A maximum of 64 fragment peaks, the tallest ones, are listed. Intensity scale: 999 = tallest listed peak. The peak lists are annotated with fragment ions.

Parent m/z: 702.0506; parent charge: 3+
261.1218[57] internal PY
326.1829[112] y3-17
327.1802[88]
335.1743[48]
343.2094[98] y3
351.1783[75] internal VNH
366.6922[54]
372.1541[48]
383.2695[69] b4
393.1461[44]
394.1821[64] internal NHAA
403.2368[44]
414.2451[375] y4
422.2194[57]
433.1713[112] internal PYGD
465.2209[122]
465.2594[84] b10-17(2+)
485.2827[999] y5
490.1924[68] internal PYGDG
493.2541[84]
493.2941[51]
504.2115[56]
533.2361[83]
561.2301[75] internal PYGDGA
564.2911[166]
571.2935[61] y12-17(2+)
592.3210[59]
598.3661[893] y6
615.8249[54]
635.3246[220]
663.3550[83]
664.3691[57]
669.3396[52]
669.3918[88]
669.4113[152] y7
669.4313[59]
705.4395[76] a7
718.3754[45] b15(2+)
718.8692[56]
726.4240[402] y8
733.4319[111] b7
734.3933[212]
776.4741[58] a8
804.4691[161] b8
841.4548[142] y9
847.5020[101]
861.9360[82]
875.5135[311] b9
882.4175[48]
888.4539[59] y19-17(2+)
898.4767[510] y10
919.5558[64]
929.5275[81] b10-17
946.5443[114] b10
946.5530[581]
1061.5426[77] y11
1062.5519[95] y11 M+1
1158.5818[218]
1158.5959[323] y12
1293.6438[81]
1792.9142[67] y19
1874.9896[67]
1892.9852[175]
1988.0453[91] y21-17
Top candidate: VLVAVNHAAAPYGDGALAAPAR
Probability: 99%
Monoisotopic mass: 2103.1225 Da
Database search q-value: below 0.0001
Order not fixed by the main ion series: V1-V3, V5-H7, P20-R22

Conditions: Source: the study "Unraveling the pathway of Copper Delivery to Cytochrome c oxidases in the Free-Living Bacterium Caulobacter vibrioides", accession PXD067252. The sample material stems from Caulobacter vibrioides NA1000. The sample: strain: NA1000; material: whole cells. Proteolysis: trypsin. MS used: timsTOF Pro.